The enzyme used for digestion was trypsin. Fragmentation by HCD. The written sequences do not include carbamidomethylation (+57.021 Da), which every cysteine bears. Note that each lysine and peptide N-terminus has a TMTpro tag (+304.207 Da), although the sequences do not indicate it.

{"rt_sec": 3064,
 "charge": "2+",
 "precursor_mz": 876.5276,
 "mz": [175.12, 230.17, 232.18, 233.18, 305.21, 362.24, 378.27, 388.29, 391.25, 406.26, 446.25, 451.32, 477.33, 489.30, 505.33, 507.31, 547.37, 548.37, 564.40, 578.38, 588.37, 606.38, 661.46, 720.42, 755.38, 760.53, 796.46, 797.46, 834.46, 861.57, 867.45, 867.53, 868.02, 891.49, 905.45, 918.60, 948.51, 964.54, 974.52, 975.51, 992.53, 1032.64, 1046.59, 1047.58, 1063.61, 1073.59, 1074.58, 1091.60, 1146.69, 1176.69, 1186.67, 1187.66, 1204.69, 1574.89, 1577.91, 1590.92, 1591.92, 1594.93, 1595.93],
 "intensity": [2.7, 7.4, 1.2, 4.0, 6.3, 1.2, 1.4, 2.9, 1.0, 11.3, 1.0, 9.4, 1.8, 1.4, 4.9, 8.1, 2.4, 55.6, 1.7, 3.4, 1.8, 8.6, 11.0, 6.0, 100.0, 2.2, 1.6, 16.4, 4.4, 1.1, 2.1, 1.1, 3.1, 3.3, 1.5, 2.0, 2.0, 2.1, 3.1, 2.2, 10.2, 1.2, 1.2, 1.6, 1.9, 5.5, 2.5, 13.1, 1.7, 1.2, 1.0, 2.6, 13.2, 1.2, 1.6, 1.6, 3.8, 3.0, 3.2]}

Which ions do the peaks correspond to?
451.32 y_1, 548.37 y_2, 661.46 y_3, 760.53 y_4, 861.57 y_5, 918.60 y_6, 1032.64 y_7, 1146.69 y_8, 406.26 b_1, 507.31 b_2, 606.38 b_3, 720.42 b_4, 834.46 b_5, 891.49 b_6, 992.53 b_7, 1091.60 b_8, 1204.69 b_9, 489.30 b_2-H2O, 588.37 b_3-H2O, 974.52 b_7-H2O, 975.51 b_7-NH3, 1073.59 b_8-H2O, 1074.58 b_8-NH3, 1186.67 b_9-H2O, 1187.66 b_9-NH3, 378.27 a_1, 578.38 a_3, 964.54 a_7, 1063.61 a_8, 1176.69 a_9, 867.53 precursor-H2O++, 868.02 precursor-NH3++, 305.21 cleaved tag

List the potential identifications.
TTVNNGTVLPK
Posterior probability: 99%
Alternatives: none

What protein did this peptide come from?
Echinoderm microtubule-associated protein-like 1 (EML1, O00423, Homo sapiens), residues 95 to 105.

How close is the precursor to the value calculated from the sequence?
The m/z calculates to 876.5292, so the error is -1.8 ppm.

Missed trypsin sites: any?
Zero.

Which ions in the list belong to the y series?
y1, y2, y3, y4, y5, y6, y7 and y8.